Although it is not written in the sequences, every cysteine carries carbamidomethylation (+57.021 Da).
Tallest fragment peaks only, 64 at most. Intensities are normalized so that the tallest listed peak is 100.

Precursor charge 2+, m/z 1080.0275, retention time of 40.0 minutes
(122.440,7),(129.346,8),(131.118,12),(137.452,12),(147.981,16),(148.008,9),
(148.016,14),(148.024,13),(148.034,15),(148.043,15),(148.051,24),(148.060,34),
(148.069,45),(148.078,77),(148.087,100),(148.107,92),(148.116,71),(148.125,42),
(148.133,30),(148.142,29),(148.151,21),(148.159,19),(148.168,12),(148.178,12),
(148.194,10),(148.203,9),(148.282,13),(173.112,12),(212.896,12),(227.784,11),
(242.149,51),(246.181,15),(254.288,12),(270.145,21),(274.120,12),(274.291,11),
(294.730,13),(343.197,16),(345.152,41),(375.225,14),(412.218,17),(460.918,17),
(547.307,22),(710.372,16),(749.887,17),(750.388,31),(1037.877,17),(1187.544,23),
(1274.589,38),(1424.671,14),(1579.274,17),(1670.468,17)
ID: LQTSVQDLSSFDQYATEVK
Match probability: 0.90
Chemical formula: C94H147N23O35
Calculated mass: 2158.0430 Da
Mass error: -1.2 ppm
Matched intensity: 17%
Bond coverage: 8 of 18
Measured neutral mass: 2158.040 Da
Order taken from the database: L1-Q2, S4-L8, S10-Q13, A15-T16, V18-K19
Matched peaks:
mz,ion
242.149,b2
1274.589,y11
1187.544,y10
547.307,y5
412.218,b4-H2O
710.372,y6
343.197,b3
246.181,y2
375.225,y3

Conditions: The peptides result from digestion with trypsin. Mass spectrometer: Orbitrap Fusion.